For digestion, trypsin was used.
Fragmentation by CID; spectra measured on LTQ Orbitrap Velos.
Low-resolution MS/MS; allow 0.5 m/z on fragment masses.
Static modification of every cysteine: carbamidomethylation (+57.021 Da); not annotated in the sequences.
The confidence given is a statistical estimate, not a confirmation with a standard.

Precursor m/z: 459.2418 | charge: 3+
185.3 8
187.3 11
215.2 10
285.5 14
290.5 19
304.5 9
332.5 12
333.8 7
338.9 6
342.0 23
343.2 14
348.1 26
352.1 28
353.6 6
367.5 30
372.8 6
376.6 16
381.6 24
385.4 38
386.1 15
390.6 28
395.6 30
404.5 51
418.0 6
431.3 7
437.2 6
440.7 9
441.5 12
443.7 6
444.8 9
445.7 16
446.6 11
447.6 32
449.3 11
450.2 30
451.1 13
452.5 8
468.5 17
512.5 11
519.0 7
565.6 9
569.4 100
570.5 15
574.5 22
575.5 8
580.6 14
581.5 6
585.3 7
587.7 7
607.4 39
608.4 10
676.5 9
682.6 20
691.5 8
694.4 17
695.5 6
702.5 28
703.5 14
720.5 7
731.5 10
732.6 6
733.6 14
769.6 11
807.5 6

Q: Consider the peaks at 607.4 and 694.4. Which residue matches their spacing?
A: Measured gap 87.0 versus residue mass 87.0: a match to serine (S).

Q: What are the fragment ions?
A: 468.5 [y4+] | 569.4 [y5+ +T] | 285.5 [y5++] | 682.6 [y6+ +I] | 342.0 [y6++] | 769.6 [y7+ +S] | 385.4 [y7++] | 519.0 [y10++ +PGI] | 587.7 [y11++ +H] | 437.2 [b4+] | 607.4 [b6+ +GI] | 304.5 [b6++] | 694.4 [b7+ +S] | 348.1 [b7++] | 807.5 [b8+ +I] | 404.5 [b8++] | 512.5 [b10++ +TD] | 338.9 [b7-H2O++] | 395.6 [b8-H2O++] | 570.5 [y5+ iso1] | 608.4 [b6+ iso1] | 695.5 [b7+ iso1]

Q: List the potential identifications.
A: SDHPGISITDLSK(+6), 0.99

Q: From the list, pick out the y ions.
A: y4, y5, y6, y7, y10 and y11.

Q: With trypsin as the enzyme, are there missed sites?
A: No site was missed.